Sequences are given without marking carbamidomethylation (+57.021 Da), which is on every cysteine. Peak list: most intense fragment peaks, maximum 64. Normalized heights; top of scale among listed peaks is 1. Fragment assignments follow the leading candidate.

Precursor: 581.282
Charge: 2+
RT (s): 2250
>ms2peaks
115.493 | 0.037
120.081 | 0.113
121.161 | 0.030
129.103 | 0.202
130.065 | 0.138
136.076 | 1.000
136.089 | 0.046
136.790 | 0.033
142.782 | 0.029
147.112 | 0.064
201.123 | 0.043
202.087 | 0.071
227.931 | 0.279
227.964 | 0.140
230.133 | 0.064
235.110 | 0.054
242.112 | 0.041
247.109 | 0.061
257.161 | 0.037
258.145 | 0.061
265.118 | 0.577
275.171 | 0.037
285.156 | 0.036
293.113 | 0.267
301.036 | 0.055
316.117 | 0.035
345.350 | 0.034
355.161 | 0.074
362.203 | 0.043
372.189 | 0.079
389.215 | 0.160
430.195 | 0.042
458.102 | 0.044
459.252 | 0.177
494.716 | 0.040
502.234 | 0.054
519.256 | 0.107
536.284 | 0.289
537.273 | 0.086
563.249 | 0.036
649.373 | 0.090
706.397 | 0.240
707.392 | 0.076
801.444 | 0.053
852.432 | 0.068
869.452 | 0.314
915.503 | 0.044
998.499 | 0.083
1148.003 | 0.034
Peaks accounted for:
ion	m/z
y1	147.11
y2	275.17
y3	389.22
y4	536.28
y5	649.37
y6	706.40
y7	869.45
y8	998.50
b2	293.11
y1-H2O	129.10
y2-H2O	257.16
y2-NH3	258.15
y3-NH3	372.19
y4-NH3	519.26
y7-NH3	852.43
a2	265.12
immonium F	120.08
immonium Y	136.08
Candidate peptides:
1. YEYGIFNQK [very high]
Modified residues: none
Explained intensity: 65%
Observed mass: 1160.549 Da
Residues whose order the peaks leave open: none

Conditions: Species in the dataset: Mus musculus and Heterocephalus glaber. Experimental condition: extract: in-gel tryptic digest. Cleavage enzyme: trypsin. Mass spectrometer Orbitrap Exploris 480, fragmentation HCD.